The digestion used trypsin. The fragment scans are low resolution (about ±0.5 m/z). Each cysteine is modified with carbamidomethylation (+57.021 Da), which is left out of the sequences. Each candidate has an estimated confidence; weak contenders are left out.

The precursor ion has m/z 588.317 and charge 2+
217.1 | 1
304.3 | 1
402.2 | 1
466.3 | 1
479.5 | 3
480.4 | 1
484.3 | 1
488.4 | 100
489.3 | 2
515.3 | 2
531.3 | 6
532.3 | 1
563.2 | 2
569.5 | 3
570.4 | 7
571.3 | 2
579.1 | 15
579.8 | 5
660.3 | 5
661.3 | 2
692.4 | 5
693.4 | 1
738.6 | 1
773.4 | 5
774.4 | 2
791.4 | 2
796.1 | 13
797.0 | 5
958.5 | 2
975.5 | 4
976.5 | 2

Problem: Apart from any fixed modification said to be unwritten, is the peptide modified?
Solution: None.

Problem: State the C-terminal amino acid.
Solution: Arginine, written R.

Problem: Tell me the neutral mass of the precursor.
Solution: Using (m/z − 1.00728) × 2, the mass is 1174.619 Da.

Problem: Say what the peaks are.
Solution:
692.4,y6
975.5,y9
488.4,y9++
773.4,y7-H2O
958.5,y9-NH3
579.1,p-H2O++
693.4,y6 M+1
976.5,y9 M+1

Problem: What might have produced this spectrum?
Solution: LSPSVESSTLR
Confidence: 0.99

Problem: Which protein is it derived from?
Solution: Major facilitator superfamily (MFS) profile domain-containing protein (A0A8W8KD01), residues 490 to 500; number of other genes with the same peptide: 3.

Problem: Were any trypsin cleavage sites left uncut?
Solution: No site was missed.